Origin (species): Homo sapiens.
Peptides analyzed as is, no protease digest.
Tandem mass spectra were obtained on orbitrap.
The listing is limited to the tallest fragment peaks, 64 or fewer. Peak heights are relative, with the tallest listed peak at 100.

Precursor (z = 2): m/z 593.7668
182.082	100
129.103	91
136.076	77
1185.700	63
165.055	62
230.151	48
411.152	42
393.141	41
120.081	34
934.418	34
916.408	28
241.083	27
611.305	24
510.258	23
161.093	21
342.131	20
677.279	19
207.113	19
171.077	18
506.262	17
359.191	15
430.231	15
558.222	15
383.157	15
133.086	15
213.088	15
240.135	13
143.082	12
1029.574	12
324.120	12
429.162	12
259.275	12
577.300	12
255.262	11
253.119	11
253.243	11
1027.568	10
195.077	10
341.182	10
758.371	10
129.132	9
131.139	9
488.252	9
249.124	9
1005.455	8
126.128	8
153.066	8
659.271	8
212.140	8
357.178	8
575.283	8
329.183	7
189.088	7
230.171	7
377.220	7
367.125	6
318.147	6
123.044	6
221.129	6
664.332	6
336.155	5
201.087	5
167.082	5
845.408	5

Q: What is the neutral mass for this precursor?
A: Result 1185.519 Da; calc: (m/z − 1.00728) × 2.

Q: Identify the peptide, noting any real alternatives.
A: [-17.0265]-QETSFTKEAY
ID confidence: 99%

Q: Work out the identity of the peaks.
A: 182.08 y1, 136.08 immonium Y, 230.15 int(TK), 411.15 b4-18, 120.08 immonium F, 934.42 b8, 916.41 b8-18, 241.08 b2, 611.31 y5, 510.26 y4, 161.09 int(TS-28), 342.13 b3, 677.28 b6, 171.08 int(TS-18), 506.26 int(FTKE), 359.19 int(TKE), 430.23 int(TKEA), 558.22 b5-18, 213.09 a2, 324.12 b3-18, 429.16 b4, 253.12 y2, 341.18 int(TKE-18), 758.37 y6, 249.12 int(FT), 1005.46 b9, 659.27 b6-18, 212.14 int(TK-18), 329.18 int(KEA), 189.09 int(TS), 377.22 int(FTK), 318.15 int(TSF-18), 221.13 int(FT-28), 336.16 int(TSF), 201.09 int(EA), 845.41 y7

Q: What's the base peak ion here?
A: m/z 182.082, ion y1, the last residue (Y), charge 1+.

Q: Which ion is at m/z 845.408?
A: Peak m/z 845.408 -> y7: the last 7 residues (SFTKEAY), charge 1+.

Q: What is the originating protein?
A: Translationally-controlled tumor protein (TPT1, P13693), residues 79 to 88; number of other genes with the same peptide: 1.

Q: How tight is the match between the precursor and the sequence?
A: The calculated value is m/z 593.7668, and the resulting error is +0.1 ppm.